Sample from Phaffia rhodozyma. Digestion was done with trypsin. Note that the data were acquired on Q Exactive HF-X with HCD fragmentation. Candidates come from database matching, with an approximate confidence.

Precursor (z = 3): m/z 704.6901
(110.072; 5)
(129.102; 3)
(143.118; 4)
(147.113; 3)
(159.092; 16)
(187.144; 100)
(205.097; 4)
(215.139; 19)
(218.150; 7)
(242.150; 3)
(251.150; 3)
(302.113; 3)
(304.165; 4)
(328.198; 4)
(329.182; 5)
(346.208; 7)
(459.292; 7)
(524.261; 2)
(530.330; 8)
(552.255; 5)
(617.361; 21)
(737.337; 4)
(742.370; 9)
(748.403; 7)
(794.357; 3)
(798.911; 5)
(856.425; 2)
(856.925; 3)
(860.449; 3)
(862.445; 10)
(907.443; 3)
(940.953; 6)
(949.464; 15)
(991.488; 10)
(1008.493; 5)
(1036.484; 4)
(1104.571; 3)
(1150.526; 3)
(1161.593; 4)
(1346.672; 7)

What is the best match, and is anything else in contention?
TLWDIHGQGLENMSALQAK
ID confidence: almost certain, 99%

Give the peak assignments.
{"y1 +K": 147.113, "y2 +A": 218.150, "y3 +Q": 346.208, "y4 +L": 459.292, "y5 +A": 530.330, "y6 +S": 617.361, "y7 +M": 748.403, "y8 +N": 862.445, "y9 +E": 991.488, "y10 +L": 1104.571, "y11 +G": 1161.593, "y13 +GQ": 1346.672, "y14^2 +H": 742.370, "y15^2 +I": 798.911, "y16^2 +D": 856.425, "y17^2 +W": 949.464, "b2 +TL": 215.139, "b9": 1008.493, "y1-H2O": 129.102, "y3-H2O": 328.198, "y3-NH3": 329.182, "y17-NH3^2": 940.953, "a2": 187.144, "internal LQ": 242.150, "internal IH": 251.150, "internal WD": 302.113, "internal WDIH": 552.255, "immonium H": 110.072, "immonium W": 159.092, "y16^2 13C": 856.925}